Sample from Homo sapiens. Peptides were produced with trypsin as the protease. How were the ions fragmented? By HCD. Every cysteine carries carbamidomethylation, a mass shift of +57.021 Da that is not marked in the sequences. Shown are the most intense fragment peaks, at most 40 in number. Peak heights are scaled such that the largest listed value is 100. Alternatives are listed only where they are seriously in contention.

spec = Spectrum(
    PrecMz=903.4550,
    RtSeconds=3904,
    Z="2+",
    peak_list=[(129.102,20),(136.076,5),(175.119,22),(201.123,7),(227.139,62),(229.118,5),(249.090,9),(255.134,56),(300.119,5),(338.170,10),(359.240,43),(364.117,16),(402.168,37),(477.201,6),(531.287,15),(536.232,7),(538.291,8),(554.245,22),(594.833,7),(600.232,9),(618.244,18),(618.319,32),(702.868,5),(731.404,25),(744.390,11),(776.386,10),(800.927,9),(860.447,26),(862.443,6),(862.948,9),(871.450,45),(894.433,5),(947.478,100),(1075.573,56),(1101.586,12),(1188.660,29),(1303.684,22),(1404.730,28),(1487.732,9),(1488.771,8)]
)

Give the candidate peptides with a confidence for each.
[Acetyl]-DLMTDLKSEISGDLAR [99%]

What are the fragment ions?
y1 = 175.119, int. IS = 201.123, int. DL = 229.118, y3 = 359.240, b3 = 402.168, y5 = 531.287, y10²⁺ = 538.291, y11²⁺ = 594.833, b5-H2O = 600.232, b5 = 618.244, y6 = 618.319, y13²⁺ = 702.868, y7 = 731.404, y8 = 860.447, y9 = 947.478, y10 = 1075.573, y11 = 1188.660, y12 = 1303.684, y13 = 1404.730

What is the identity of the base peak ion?
Identity of m/z 947.478: y9 - the last 9 residues (SEISGDLAR), charge 1+.

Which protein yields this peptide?
Annexin A6 (ANXA6, P08133), residues 412 to 427.

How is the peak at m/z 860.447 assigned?
Ion y8 is the peak at m/z 860.447: the last 8 residues (EISGDLAR), charge 1+.